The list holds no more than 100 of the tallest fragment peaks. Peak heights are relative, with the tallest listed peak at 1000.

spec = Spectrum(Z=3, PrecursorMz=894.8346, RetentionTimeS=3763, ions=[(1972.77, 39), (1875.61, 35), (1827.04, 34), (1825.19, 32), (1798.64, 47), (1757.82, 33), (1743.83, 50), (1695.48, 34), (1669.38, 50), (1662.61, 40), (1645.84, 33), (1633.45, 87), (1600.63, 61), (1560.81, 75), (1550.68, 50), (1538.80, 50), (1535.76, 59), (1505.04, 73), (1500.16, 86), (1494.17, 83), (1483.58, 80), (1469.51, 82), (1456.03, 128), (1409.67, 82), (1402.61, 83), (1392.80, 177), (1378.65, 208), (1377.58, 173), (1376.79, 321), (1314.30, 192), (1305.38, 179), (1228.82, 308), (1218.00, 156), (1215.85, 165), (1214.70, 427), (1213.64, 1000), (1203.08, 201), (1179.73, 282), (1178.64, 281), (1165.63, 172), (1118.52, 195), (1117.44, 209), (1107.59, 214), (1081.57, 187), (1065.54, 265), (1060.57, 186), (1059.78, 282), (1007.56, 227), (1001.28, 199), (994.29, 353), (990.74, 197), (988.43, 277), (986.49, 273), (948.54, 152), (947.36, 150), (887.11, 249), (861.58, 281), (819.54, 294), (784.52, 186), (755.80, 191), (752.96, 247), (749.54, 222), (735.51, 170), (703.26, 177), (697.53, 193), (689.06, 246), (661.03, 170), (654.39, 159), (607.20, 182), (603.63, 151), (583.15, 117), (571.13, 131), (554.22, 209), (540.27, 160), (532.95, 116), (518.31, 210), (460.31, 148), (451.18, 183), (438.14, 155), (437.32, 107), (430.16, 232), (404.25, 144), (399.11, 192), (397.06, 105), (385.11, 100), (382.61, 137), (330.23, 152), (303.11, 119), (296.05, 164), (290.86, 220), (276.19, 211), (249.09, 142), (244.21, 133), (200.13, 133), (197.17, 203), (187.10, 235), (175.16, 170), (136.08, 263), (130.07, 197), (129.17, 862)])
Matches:
* LISHAGSLTNLAKYPASTVQILGAEK [0.90]
Molecular formula: C120H200N32O37
Calculated mass: 2681.4752 Da
Error: +2.5 ppm
Explained intensity: 31%
Cleavages seen: 9 of 25
Neutral mass: 2681.482 Da
Order not shown by the fragments: S3-H4, G6-L11, P15-L22, G23-A24, E25-K26
Peaks accounted for: 129.17: y1-H2O; 136.08: imm(Y); 276.19: y2; 404.25: y4; 451.18: b4; 554.22: b11++; 689.06: y13++; 735.51: b14++; 752.96: y14++; 819.54: b16++ or y24+++; 1081.57: y21++; 1107.59: b11; 1178.64: b12; 1213.64: y12; 1214.70: y12 13C; 1228.82: y24++; 1376.79: y13

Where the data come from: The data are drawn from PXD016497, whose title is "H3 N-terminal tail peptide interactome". The sample was obtained from Xenopus laevis. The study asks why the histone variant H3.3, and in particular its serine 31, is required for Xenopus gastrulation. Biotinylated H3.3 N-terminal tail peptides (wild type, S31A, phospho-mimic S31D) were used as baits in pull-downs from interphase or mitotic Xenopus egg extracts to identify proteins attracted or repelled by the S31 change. Sample conditions: material: egg extract; extract: biotinylated H3.3 N-terminal tail peptide pull-down, streptavidin beads. For digestion, trypsin was used. Recorded with HCD fragmentation (instrument: Orbitrap Fusion). Fragment masses are of low resolution, good to about 0.5 m/z.